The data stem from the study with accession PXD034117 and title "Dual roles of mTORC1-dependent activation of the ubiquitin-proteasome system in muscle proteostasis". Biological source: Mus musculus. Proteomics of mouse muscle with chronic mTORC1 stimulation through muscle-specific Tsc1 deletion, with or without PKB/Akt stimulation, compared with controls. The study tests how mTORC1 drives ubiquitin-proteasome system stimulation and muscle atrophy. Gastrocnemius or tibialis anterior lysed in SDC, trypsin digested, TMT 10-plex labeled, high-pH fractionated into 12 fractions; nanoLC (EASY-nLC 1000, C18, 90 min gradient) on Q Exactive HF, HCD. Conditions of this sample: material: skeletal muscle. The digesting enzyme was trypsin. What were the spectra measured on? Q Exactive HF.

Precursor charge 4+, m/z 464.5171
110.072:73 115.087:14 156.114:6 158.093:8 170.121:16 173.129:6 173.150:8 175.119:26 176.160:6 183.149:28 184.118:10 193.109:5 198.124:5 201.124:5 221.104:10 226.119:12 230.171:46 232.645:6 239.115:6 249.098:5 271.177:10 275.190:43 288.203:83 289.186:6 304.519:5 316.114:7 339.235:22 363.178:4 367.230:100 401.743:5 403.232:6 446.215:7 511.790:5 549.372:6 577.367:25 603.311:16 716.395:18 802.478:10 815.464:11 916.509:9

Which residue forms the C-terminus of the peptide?
Arginine (R).

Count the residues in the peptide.
14 amino acid residues.

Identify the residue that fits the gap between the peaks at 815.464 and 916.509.
The gap comes to 101.045. The residue that fits is threonine (T), residue mass 101.048.

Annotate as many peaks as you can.
y1	175.119
y2	288.203
y3	403.232
y5	603.311
y6	716.395
y7	815.464
y8	916.509
b1	367.230
b1^2	184.118
b2^2	232.645
b3	577.367
b3^2	289.186
b5	802.478
b5^2	401.743
y1-NH3	158.093
y2-NH3	271.177
b7-H2O^2	511.790
a1	339.235
a3	549.372
int. TV-CO	173.129
int. PQ-CO	198.124
int. TV	201.124
int. HT-H2O	221.104
int. PQ	226.119
int. HT	239.115
int. AED	316.114
int. PQH	363.178
H immonium	110.072
cleaved tag	230.171

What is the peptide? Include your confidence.
[TMT6plex]-HPLPQHTVLAEDLR
Reliability: confident